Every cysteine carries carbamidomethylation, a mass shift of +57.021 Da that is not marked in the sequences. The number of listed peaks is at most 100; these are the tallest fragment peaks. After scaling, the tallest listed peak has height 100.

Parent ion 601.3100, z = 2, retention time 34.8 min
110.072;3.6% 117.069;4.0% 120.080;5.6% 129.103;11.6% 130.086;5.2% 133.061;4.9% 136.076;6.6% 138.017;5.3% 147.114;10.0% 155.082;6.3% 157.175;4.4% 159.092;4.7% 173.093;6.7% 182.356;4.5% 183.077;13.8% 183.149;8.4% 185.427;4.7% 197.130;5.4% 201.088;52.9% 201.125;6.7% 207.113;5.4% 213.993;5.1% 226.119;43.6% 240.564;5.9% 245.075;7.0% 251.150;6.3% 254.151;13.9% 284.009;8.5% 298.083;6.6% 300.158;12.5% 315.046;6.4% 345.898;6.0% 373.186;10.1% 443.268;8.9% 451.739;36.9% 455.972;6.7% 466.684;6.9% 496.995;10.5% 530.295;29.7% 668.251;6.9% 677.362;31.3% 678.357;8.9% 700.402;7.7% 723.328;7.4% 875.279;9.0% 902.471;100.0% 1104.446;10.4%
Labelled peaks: 120.080 immonium F, 129.103 y1-H2O, 130.086 y1-NH3, 147.114 y1, 173.093 a2, 183.077 b2-H2O, 197.130 internal VP, 201.088 b2, 226.119 internal PQ, 300.158 b3, 373.186 internal PQF, 451.739 y8²⁺, 530.295 y5, 677.362 y6, 902.471 y8
Possible identities:
1) EAVPQFPSAQK	90%
Modifications: none; Calculated mass: 1200.6139 Da; Precursor error: -7.0 ppm; Protein match: Protein tweety homolog 1 (TTYH1, Q9H313); Taxon: Homo sapiens; Order not shown by the fragments: E1-A2, P4-Q5, P7-Q10

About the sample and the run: Material from Homo sapiens was analysed. Enzymatic digestion was performed using trypsin. Precursor fragmentation: HCD.